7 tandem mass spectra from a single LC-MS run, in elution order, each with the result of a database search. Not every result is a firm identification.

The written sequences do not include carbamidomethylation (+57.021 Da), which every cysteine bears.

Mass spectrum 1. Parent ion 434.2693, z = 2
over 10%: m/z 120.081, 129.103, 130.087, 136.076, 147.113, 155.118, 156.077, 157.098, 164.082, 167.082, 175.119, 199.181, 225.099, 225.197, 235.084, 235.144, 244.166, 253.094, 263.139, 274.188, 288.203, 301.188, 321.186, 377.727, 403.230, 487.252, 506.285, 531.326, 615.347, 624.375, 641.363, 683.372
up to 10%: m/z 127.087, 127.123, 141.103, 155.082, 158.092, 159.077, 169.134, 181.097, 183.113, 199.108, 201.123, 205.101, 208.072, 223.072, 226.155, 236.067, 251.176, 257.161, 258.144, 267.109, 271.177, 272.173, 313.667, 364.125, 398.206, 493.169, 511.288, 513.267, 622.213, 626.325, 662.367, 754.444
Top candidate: unassigned

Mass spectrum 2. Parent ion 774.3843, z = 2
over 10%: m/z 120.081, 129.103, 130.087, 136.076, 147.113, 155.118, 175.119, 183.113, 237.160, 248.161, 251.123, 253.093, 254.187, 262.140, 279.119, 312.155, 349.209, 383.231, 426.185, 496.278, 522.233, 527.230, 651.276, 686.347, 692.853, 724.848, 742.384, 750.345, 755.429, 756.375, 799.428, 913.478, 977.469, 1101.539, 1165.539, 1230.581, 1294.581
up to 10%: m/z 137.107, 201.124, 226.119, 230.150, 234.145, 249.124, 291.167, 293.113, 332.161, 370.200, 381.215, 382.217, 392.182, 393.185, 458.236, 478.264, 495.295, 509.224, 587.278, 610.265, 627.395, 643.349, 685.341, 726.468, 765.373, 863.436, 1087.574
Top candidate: (+26.02)-VKEGMNIVEAM(+15.99)ER
Conf.: 85%
Protein's organism: Homo sapiens
Identified fragments: 175.119 = y(1); 237.160 = b(2)-NH3; 254.187 = b(2); 383.231 = b(3); 458.236 = y(4)-CH4SO; 522.233 = y(4); 587.278 = y(5)-CH4SO; 651.276 = y(5); 685.341 = b(6); 686.347 = y(6)-CH4SO; 742.384 = parent-CH4SO++; 750.345 = y(6); 765.373 = parent-H2O++; 799.428 = y(7)-CH4SO; 863.436 = y(7); 913.478 = y(8)-CH4SO; 977.469 = y(8); 1101.539 = y(10)-CH4SO; 1165.539 = y(10); 1230.581 = y(11)-CH4SO; 1294.581 = y(11)

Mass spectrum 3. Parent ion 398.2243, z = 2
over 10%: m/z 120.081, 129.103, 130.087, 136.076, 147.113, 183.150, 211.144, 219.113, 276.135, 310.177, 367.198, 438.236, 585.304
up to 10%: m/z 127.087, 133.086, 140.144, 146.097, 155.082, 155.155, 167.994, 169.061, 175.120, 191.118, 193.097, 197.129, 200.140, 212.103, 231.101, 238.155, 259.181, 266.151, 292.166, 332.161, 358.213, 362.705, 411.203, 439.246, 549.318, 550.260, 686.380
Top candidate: (+26.02)-AIFAGYK
Conf.: 80%
Identified fragments: 120.081 = imm. F; 129.103 = y(1)-H2O; 130.087 = y(1)-NH3; 136.076 = imm. Y; 147.113 = y(1); 183.150 = a(2); 191.118 = internal FA-CO; 211.144 = b(2); 219.113 = internal FA; 276.135 = internal FAG; 292.166 = y(2)-H2O; 310.177 = y(2); 358.213 = b(3); 367.198 = y(3); 438.236 = y(4); 585.304 = y(5)

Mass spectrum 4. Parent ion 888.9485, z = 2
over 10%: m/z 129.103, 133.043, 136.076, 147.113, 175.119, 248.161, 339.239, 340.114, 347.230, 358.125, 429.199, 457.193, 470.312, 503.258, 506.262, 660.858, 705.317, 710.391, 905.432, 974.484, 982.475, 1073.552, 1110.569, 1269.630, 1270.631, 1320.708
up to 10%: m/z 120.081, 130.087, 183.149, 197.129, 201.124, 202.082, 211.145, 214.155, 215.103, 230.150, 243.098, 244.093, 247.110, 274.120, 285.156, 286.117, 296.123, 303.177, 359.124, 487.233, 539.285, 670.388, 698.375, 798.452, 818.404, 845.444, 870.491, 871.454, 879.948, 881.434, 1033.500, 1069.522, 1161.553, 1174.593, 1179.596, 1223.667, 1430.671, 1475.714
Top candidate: (+26.02)-ESDVPLKTEEFEVTK
Conf.: 85%
Protein's organism: Homo sapiens
Identified fragments: 120.081 = imm. F; 129.103 = y(1)-H2O; 130.087 = y(1)-NH3; 147.113 = y(1); 183.149 = internal PL-CO; 197.129 = internal VP; 201.124 = internal VT; 211.145 = internal PL; 215.103 = a(2); 230.150 = y(2)-H2O; 243.098 = b(2); 248.161 = y(2); 339.239 = internal PLK; 340.114 = b(3)-H2O; 347.230 = y(3); 358.125 = b(3); 429.199 = a(4); 457.193 = b(4); 660.858 = y(11)++; 698.375 = internal PLKTEE; 710.391 = y(12)++; 879.948 = parent-H2O++; 881.434 = y(7); 982.475 = y(8); 1110.569 = y(9); 1320.708 = y(11); 1430.671 = b(12)

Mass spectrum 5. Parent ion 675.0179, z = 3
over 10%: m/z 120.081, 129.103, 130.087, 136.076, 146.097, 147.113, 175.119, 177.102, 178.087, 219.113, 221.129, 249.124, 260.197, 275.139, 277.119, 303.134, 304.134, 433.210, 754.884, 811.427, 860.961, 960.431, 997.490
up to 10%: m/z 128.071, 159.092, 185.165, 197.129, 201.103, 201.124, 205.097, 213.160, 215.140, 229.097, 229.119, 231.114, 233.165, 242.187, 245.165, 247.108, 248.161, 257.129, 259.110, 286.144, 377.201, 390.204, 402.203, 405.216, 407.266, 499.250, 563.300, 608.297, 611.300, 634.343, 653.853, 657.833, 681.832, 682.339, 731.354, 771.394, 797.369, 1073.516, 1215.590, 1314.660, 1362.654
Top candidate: (+26.02)-EFVISDRKELEEDFIK
Conf.: 40%
Identified fragments: 120.081 = imm. F; 128.071 = a(1); 129.103 = y(1)-H2O; 130.087 = y(1)-NH3; 147.113 = y(1); 185.165 = internal VI-CO; 201.124 = internal IS; 213.160 = internal VI; 242.187 = y(2)-H2O; 260.197 = y(2); 275.139 = a(2); 303.134 = b(2); 402.203 = b(3); 407.266 = y(3); 653.853 = y(10)++; 754.884 = y(12)++; 811.427 = y(13)++; 860.961 = y(14)++

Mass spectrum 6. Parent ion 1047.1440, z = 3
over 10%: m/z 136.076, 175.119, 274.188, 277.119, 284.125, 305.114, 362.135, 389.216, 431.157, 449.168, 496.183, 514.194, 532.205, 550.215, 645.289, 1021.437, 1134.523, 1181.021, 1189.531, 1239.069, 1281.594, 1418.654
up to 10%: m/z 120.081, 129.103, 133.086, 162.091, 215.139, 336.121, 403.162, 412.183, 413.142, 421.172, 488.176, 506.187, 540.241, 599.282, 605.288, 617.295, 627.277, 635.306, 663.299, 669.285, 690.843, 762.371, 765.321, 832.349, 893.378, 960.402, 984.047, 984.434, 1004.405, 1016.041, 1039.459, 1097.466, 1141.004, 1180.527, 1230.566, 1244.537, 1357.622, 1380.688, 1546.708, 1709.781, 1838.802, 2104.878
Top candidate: (+26.02)-YDGSTIVPGEQGAEYQHFIQQCTDDVR
Conf.: 90%
Protein's organism: Homo sapiens
Identified fragments: 120.081 = imm. F; 136.076 = imm. Y; 162.091 = a(1); 175.119 = y(1); 215.139 = internal TI; 274.188 = y(2); 277.119 = a(2); 284.125 = internal PGE; 305.114 = b(2); 362.135 = b(3); 389.216 = y(3); 412.183 = internal PGEQ; 421.172 = a(4); 431.157 = b(4)-H2O; 449.168 = b(4); 532.205 = b(5)-H2O; 540.241 = internal PGEQGA; 550.215 = b(5); 605.288 = y(5); 635.306 = a(6); 645.289 = b(6)-H2O; 663.299 = b(6); 762.371 = b(7); 765.321 = y(6); 893.378 = y(7); 1004.405 = y(8)-NH3; 1021.437 = y(8); 1039.459 = y(17)-NH3++; 1134.523 = y(9); 1141.004 = y(19)++; 1180.527 = y(20)-H2O++; 1181.021 = y(20)-NH3++; 1189.531 = y(20)++; 1230.566 = b(12); 1239.069 = y(21)++; 1281.594 = y(10); 1418.654 = y(11); 1546.708 = y(12); 1709.781 = y(13); 1838.802 = y(14)

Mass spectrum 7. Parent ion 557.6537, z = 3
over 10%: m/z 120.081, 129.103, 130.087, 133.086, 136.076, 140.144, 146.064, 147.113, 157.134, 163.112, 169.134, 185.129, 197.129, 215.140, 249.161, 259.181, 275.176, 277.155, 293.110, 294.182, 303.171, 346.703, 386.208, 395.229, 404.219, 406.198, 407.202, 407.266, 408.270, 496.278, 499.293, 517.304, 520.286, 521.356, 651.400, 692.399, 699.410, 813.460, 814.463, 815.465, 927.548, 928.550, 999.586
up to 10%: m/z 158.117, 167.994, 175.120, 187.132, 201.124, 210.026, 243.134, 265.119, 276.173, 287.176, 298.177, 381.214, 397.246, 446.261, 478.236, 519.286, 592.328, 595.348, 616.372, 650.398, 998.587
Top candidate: (+26.02)-LYTLVTYVPVTTFK
Conf.: 90%
Protein's organism: Homo sapiens
Identified fragments: 120.081 = imm. F; 129.103 = y(1)-H2O; 130.087 = y(1)-NH3; 136.076 = imm. Y; 147.113 = y(1); 169.134 = internal VP-CO; 197.129 = internal VP; 201.124 = internal VT; 215.140 = internal TL; 265.119 = internal YT; 275.176 = a(2); 276.173 = y(2)-H2O; 277.155 = y(2)-NH3; 294.182 = y(2); 298.177 = y(5)++; 303.171 = b(2); 346.703 = y(6)++; 386.208 = b(3)-H2O; 395.229 = y(3); 397.246 = internal VPVT; 404.219 = b(3); 496.278 = y(4); 499.293 = b(4)-H2O; 517.304 = b(4); 519.286 = y(9)-H2O++; 595.348 = y(5); 616.372 = b(5); 692.399 = y(6); 699.410 = b(6)-H2O

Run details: Source organism: Homo sapiens. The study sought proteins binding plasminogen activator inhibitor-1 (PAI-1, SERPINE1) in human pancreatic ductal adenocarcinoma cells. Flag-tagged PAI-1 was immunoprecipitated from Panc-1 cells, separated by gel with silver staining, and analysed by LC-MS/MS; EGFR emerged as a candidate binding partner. Experimental condition: strain: Panc-1; material: pancreatic ductal adenocarcinoma cells; treatment: pull-down with bait Flag-PAI-1; extract: anti-Flag immunoprecipitate. The digesting enzyme was trypsin. Spectra were recorded on Q Exactive Plus using HCD fragmentation.